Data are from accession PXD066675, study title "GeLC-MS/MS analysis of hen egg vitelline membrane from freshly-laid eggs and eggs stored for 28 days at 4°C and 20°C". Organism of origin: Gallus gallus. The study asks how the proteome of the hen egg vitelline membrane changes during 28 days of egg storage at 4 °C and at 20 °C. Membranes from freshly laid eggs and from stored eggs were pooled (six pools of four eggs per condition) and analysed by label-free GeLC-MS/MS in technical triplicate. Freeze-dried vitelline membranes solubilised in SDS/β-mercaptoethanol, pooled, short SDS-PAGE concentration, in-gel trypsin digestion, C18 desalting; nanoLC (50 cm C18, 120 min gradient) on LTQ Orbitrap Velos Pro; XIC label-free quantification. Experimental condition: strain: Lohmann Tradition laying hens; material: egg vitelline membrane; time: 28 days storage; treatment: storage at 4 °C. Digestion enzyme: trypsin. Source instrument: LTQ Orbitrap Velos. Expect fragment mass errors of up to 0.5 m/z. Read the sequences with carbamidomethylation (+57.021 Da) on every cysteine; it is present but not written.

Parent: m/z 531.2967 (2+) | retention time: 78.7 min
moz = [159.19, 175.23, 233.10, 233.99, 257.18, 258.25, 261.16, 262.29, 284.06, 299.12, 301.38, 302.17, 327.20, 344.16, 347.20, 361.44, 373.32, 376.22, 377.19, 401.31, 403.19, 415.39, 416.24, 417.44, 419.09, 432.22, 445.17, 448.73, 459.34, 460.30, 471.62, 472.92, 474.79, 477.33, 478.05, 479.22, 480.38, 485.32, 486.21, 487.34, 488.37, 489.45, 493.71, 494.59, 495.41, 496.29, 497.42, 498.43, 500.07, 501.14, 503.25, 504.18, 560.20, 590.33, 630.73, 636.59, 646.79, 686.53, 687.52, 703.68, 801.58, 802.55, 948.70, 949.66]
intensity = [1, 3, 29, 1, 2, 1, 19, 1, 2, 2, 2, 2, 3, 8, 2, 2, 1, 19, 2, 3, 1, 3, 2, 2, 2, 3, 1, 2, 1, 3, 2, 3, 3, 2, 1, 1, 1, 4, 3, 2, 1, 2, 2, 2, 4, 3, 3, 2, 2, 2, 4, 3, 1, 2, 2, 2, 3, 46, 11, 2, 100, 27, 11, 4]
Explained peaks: 233.10 -> a2+ | 261.16 -> b2+ | 347.20 -> y3+ | 376.22 -> b3+ | 377.19 -> b3+ isotope | 401.31 -> y7++ | 460.30 -> y4+ | 474.79 -> y8++ | 686.53 -> y6+ | 687.52 -> y6+ isotope | 801.58 -> y7+ | 948.70 -> y8+ | 949.66 -> y8+ isotope
Putative IDs:
1) IFDPELSLK [99%]
PTMs: none
Molecular formula: C50H80N10O15
Monoisotopic mass: 1060.5805 Da
Intensity explained: 65%
Observed mass: 1060.579 Da